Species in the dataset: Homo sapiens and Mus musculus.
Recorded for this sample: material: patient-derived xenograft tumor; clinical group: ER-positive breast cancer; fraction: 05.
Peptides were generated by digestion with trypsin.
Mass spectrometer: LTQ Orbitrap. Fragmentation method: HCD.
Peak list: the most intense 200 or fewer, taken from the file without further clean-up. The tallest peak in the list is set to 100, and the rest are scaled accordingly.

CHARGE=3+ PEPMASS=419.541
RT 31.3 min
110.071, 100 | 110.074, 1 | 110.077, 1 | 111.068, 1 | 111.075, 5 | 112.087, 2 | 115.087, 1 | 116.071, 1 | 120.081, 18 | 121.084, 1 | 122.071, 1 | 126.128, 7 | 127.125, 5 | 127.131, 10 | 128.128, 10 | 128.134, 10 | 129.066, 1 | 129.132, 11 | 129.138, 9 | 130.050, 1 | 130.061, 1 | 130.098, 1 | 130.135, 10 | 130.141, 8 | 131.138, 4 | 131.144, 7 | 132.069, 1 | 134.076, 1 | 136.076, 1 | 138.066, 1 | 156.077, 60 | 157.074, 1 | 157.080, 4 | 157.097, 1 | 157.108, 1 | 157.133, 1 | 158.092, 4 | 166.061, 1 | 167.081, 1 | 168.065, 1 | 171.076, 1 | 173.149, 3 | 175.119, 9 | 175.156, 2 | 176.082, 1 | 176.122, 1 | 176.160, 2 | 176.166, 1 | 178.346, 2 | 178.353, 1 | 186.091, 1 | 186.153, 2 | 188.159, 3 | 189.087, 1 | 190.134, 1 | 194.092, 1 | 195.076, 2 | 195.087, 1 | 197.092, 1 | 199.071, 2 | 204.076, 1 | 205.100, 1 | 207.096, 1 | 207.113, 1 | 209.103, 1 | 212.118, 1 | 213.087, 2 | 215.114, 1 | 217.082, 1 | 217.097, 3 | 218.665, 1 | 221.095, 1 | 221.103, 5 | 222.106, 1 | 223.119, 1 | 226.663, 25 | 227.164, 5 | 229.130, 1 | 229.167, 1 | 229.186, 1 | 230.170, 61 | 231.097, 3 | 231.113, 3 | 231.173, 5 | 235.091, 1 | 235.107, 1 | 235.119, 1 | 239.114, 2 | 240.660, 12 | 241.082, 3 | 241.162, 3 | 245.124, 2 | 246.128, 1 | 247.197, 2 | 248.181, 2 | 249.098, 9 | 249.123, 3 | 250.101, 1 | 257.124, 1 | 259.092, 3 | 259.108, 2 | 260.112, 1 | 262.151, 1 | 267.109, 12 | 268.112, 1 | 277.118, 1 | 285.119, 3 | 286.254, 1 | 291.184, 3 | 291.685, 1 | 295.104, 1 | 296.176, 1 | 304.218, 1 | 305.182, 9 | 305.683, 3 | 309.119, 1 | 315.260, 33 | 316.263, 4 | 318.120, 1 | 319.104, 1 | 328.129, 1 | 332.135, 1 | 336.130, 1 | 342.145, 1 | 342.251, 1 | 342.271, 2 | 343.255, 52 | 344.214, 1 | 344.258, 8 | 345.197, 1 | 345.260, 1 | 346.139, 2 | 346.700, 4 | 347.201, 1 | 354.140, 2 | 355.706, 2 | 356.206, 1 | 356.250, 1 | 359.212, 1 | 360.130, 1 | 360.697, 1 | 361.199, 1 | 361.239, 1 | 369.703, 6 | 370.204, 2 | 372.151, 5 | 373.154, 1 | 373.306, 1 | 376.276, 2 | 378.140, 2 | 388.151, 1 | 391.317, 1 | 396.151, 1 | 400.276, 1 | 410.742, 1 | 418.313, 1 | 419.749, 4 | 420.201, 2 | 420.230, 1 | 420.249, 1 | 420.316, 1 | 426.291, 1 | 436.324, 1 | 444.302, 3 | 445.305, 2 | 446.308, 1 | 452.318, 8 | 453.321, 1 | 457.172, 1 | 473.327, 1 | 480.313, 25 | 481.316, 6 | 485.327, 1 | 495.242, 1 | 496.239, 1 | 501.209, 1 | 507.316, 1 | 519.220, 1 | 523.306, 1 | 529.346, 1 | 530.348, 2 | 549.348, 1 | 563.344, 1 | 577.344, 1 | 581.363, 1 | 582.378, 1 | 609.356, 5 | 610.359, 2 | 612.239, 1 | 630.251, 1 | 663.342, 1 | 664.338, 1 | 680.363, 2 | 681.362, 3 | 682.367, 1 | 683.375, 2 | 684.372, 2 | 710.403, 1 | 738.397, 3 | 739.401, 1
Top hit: [+229.1629]-IHEEFSEH
Confidence: 99%
Other contenders: -
Monoisotopic mass: 1255.6036 Da
Bonds covered: 7 of 7
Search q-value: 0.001
Specificity: one end was not made by the enzyme
Peaks accounted for: 110.071 [immonium H]; 120.081 [immonium F]; 121.084 [immonium F iso1]; 126.128 [reporter]; 127.125 [reporter]; 127.131 [reporter]; 128.128 [reporter]; 128.134 [reporter]; 129.132 [reporter]; 129.138 [reporter]; 130.135 [reporter]; 130.141 [reporter]; 131.138 [reporter]; 131.144 [reporter]; 138.066 [y1-H2O+]; 156.077 [y1+]; 157.080 [y1+ iso1]; 189.087 [internal-SE-CO]; 199.071 [internal-SE-H2O]; 207.113 [internal-FS-CO]; 217.082 [internal-SE]; 217.097 [internal-FS-H2O]; 230.170 [cleaved tag]; 231.097 [internal-EE-CO]; 231.173 [cleaved tag iso1]; 235.107 [internal-FS]; 240.660 [b2++]; 241.082 [internal-EE-H2O]; 241.162 [b2++ iso1]; 249.123 [internal-EF-CO]; 259.092 [internal-EE]; 259.108 [internal-EF-H2O]; 260.112 [internal-EF-H2O iso1]; 267.109 [y2-H2O+]; 268.112 [y2-H2O+ iso1]; 277.118 [internal-EF]; 285.119 [y2+]; 296.176 [b3-H2O++]; 305.182 [b3++]; 305.683 [b3++ iso1]; 315.260 [a1+]; 316.263 [a1+ iso1]; 343.255 [b1+]; 344.258 [b1+ iso1]; 345.260 [b1+ iso2]; 354.140 [y3-H2O+]; 360.697 [b4-H2O++]; 361.199 [b4-H2O++ iso1]; 369.703 [b4++]; 370.204 [b4++ iso1]; 372.151 [y3+]; 373.154 [y3+ iso1]; 378.140 [internal-HEE-H2O]; 396.151 [internal-HEE]; 452.318 [a2+]; 453.321 [a2+ iso1]; 480.313 [b2+]; 481.316 [b2+ iso1]; 501.209 [y4-H2O+]; 519.220 [y4+]; 581.363 [a3+]; 609.356 [b3+]; 610.359 [b3+ iso1]; 630.251 [y5-H2O+]; 710.403 [a4+]; 738.397 [b4+]; 739.401 [b4+ iso1]